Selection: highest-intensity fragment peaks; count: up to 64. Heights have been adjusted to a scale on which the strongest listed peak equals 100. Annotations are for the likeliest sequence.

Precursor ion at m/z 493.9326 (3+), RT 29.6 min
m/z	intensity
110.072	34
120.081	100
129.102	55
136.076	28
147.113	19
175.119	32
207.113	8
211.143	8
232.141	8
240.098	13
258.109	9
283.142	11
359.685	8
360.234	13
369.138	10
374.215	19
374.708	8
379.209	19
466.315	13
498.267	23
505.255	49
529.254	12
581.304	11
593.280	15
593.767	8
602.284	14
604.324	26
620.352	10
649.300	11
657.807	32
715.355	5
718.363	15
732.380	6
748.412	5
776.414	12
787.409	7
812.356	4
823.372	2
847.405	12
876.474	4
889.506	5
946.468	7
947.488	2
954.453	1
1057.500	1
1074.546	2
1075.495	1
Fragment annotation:
mz,ion
110.072,Imm-H
175.119,y1
374.215,y3
374.708,b6 2+
379.209,b3
498.267,int IQQQ
505.255,y4
604.324,y5
620.352,b5
715.355,y6-NH3
732.380,y6
748.412,b6
876.474,b7
Peptide candidates: {"LQHIQQQVMAQR": 0.99}
Mods: none
Chemical formula: C62H106N22O18S
Backbone bonds with an ion: 7 of 11
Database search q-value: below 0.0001
Precursor neutral mass: 1478.776 Da
Order taken from the database: L1-H3, I4-Q5, A10-Q11

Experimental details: In terms of species, the sample is from Mus musculus. Sample conditions: material: nuclear extract; extract: GFP-trap immunoprecipitate. Proteolytic enzyme: trypsin. Setup: Q Exactive HF-X, HCD.